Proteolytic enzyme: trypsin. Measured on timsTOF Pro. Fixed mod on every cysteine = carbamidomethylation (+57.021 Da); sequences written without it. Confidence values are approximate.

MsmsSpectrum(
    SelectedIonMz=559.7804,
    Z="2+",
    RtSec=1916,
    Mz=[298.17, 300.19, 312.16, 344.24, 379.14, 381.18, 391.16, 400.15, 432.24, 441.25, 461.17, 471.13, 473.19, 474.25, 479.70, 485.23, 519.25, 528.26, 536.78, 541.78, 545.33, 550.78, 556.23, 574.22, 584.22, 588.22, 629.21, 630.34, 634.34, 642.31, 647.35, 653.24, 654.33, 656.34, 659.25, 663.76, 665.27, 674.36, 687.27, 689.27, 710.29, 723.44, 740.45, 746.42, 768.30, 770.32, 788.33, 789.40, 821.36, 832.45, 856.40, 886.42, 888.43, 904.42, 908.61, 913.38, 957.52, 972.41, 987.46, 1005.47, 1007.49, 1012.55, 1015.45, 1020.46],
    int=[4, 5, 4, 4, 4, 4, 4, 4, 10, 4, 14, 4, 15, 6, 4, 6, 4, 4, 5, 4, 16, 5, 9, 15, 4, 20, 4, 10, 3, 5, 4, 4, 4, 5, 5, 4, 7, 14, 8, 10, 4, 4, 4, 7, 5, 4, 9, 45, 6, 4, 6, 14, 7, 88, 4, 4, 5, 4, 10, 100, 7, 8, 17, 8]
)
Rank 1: LTDDEIDVAK
Confidence: 99%
Chemical formula: C47H79N11O20; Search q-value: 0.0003; Precursor neutral mass: 1117.546 Da; Order not fixed by the main ion series: D7-K10
Assignments: 1005.47 is y9; 904.42 is y8; 789.40 is y7; 545.33 is y5; 674.36 is y6; 886.42 is y8-H2O; 432.24 is y4; 987.46 is y9-H2O; 556.23 is b5-H2O; 300.19 is y3-NH3; 550.78 is precursor-H2O++; 312.16 is b3-H2O